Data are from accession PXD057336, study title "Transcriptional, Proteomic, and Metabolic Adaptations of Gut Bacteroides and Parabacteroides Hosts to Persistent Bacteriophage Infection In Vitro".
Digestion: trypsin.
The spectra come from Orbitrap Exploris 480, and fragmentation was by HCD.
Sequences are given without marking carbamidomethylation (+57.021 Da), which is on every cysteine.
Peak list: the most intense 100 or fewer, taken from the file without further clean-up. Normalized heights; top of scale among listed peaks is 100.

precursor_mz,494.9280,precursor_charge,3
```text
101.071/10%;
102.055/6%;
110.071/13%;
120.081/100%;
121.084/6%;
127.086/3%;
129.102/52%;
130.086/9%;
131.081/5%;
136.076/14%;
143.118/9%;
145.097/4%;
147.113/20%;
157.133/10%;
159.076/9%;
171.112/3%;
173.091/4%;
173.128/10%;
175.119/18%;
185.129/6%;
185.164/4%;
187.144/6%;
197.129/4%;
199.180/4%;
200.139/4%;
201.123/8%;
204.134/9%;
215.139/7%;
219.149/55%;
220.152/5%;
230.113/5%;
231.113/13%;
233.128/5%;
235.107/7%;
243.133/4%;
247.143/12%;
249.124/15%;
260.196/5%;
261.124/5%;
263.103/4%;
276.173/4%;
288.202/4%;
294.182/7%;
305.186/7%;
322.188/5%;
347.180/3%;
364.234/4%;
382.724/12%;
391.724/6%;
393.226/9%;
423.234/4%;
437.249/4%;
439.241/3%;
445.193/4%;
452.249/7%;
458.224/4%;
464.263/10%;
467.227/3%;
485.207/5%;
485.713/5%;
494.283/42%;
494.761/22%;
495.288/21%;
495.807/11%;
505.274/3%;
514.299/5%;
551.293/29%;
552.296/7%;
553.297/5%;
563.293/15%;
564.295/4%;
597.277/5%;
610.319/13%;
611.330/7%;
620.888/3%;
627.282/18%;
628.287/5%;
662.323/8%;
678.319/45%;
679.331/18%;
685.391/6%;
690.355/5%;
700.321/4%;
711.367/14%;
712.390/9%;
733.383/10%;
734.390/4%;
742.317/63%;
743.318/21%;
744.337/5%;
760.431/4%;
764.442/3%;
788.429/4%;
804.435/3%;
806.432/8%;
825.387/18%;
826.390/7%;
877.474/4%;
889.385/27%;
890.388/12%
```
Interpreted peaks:
mz,ion
101.071,immonium Q
120.081,immonium F
121.084,immonium F iso1
175.119,y1
230.113,int(TGA)
276.173,b2
322.188,y2
393.226,y3
458.224,b9-NH3²⁺
464.263,y4
505.274,b5
551.293,y5
552.296,y5 iso1
553.297,y5 iso2
662.323,y6-NH3
733.383,b7
734.390,b7 iso1
804.435,b8
Suggested sequence: FKTGALDAQSAAFR (prob. 99%)
Modifications: none | Formula: C66H103N19O20 | Monoisotopic mass: 1481.7627 Da | Matched intensity: 21% | Bonds covered: 9 of 13 | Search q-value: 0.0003 | Neutral mass: 1481.762 Da | Stretches of unproven order: F1-K2, T3-A5, L6-D7